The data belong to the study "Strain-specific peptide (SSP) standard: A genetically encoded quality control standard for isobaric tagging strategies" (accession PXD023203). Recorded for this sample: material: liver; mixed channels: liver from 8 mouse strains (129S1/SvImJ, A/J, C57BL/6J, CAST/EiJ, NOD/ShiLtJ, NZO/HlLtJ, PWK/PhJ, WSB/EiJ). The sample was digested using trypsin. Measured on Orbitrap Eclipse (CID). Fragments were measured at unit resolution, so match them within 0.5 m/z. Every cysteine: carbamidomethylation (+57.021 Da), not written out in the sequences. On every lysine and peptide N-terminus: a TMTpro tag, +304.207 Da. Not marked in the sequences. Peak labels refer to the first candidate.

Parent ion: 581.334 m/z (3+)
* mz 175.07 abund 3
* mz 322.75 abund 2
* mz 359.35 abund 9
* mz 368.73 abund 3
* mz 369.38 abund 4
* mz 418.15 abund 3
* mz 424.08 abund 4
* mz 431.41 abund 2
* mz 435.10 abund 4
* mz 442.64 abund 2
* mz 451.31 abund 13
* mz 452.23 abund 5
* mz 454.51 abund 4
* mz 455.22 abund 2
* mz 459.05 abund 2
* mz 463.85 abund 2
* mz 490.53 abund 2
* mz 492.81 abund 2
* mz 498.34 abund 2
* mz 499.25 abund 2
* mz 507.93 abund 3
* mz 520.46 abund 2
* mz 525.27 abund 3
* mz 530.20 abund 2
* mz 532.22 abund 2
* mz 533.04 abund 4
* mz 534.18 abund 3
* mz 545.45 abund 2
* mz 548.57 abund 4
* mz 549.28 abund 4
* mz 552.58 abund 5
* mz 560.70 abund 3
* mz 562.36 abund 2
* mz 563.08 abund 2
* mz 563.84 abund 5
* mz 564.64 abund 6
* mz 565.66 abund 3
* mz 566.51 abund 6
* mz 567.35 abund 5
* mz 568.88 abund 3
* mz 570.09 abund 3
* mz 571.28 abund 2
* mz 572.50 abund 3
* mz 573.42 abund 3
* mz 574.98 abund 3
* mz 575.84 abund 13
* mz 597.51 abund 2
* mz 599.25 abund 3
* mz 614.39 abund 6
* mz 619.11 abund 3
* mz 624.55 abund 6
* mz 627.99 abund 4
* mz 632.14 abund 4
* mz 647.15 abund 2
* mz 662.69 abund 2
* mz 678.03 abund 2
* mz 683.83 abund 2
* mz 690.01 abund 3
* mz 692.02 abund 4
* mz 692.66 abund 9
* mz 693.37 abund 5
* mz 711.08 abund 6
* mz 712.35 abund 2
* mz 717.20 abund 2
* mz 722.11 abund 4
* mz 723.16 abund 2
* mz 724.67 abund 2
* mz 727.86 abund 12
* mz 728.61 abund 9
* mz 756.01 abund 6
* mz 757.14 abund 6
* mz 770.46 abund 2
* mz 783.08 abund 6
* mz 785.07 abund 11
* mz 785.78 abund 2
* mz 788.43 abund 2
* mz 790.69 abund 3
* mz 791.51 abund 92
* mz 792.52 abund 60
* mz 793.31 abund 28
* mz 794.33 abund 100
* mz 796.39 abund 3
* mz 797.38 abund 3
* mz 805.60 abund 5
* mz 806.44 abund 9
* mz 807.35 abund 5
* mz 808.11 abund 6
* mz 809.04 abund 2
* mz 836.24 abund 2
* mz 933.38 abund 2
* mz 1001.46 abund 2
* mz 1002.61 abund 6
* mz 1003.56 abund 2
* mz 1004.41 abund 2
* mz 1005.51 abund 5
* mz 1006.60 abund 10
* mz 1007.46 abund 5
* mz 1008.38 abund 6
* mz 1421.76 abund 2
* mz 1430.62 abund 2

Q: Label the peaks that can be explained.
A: 175.07 y1, 359.35 y3, 563.84 b5^2, 627.99 b6^2, 692.66 b7^2, 727.86 b8^2, 794.33 b2, 1005.51 y9

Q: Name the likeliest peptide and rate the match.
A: KGNSMQEALR
ID confidence: 99%

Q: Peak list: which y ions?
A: y1, y3 and y9.